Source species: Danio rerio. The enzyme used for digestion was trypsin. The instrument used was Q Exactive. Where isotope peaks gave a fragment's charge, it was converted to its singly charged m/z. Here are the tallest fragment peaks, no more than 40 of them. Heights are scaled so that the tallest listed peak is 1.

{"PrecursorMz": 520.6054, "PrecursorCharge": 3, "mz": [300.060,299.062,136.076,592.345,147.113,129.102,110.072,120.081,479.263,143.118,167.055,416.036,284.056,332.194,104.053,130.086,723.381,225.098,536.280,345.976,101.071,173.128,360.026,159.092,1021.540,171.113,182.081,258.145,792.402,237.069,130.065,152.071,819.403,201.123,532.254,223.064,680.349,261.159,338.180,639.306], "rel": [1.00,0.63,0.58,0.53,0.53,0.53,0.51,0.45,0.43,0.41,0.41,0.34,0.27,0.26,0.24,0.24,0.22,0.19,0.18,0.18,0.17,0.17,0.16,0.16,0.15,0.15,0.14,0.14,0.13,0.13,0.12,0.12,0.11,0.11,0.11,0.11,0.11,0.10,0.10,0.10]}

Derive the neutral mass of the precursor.
1558.794 Da. Working: subtract the proton mass 1.00728 from the m/z, then multiply by 3.

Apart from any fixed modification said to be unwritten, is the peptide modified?
Modifications to report: none.

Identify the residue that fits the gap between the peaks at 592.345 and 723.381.
They sit 131.036 apart, and that matches methionine (M) (residue mass 131.040).

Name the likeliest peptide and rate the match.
{"AVSHLNNTMLFGQK": "very strong, 99%"}

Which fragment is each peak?
101.071  imm(Q)
104.053  imm(M)
110.072  imm(H)
120.081  imm(F)
129.102  y(1)-H2O
130.086  y(1)-NH3
143.118  a(2)
147.113  y(1)
171.113  b(2)
258.145  b(3)
332.194  y(3)
338.180  int. SHL
479.263  y(4)
592.345  y(5)
723.381  y(6)
819.403  b(8)-H2O

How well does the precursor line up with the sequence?
Theory gives m/z 520.6048; the error is then +1.1 ppm.

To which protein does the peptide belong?
Heterogeneous nuclear ribonucleoprotein L (hnrnpl, Q7ZW09), residues 382 to 395.

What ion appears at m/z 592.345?
The peak at m/z 592.345 is assigned to y(5), which represents the last 5 residues (LFGQK), charge 1+.

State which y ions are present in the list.
y1, y3, y4, y5 and y6.